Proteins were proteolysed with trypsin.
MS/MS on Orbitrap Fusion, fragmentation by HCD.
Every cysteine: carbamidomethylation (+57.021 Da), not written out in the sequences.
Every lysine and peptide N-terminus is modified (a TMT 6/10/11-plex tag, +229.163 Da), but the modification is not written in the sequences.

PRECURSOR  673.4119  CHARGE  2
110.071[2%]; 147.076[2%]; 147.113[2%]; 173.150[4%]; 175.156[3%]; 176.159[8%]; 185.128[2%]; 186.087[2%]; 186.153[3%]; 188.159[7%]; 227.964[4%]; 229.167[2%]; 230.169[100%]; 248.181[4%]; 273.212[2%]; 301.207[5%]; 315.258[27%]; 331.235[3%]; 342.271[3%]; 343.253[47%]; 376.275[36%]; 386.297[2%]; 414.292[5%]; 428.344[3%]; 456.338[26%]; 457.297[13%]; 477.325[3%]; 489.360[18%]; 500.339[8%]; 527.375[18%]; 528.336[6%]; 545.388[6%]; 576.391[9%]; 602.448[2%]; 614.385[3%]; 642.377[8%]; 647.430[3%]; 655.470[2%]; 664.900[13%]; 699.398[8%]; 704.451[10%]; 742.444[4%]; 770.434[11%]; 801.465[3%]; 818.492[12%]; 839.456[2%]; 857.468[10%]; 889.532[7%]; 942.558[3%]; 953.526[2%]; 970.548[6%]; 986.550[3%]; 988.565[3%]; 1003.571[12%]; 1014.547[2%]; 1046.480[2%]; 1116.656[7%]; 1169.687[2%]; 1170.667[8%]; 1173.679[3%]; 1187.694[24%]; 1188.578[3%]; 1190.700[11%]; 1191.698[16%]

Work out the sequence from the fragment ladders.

A neutral mass of 1344.809 Da follows from the precursor at m/z 673.4119 with charge 2+.

The y ladder begins at 19.018 (water plus a proton) and is read from the C-terminus:
y1 376.275: +357.257 = K(+229.16)
y2 489.360: +113.085 = L/I
y3 576.391: +87.031 = S
y4 647.430: +71.039 = A
y5 704.451: +57.021 = G
y6 818.492: +114.041 = N
y7 889.532: +71.040 = A
y8 1003.571: +114.039 = N
Spacing between the final y ion and MH+: 342.25 = L/I with the terminal +229.16

In the b series, reading runs from the N-terminus and begins at a proton (1.007):
b1 343.253: +342.246 = L/I with the terminal +229.16
b2 457.297: +114.044 = N
b3 528.336: +71.039 = A
b4 642.377: +114.041 = N
b5 699.398: +57.021 = G
b6 770.434: +71.036 = A
b7 857.468: +87.034 = S
b8 970.548: +113.080 = L/I
MH+ - H2O - last b ion: 357.26 = K(+229.16)

The sequence assigned to this spectrum is LNANGASLK, and its computed mass is 1344.813 Da. The ladders do not distinguish L from I.

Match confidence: 0.99
Annotated peaks: {"376.275": "y1", "489.360": "y2", "576.391": "y3", "647.430": "y4", "704.451": "y5", "818.492": "y6", "889.532": "y7", "1003.571": "y8", "343.253": "b1", "457.297": "b2", "528.336": "b3", "642.377": "b4", "699.398": "b5", "770.434": "b6", "857.468": "b7", "970.548": "b8", "801.465": "y6-NH3", "986.550": "y8-NH3", "839.456": "b7-H2O", "953.526": "b8-NH3", "315.258": "a1", "500.339": "a3", "614.385": "a4", "742.444": "a6", "942.558": "a8", "664.900": "precursor-NH3++", "186.087": "internal NA", "230.169": "cleaved tag"}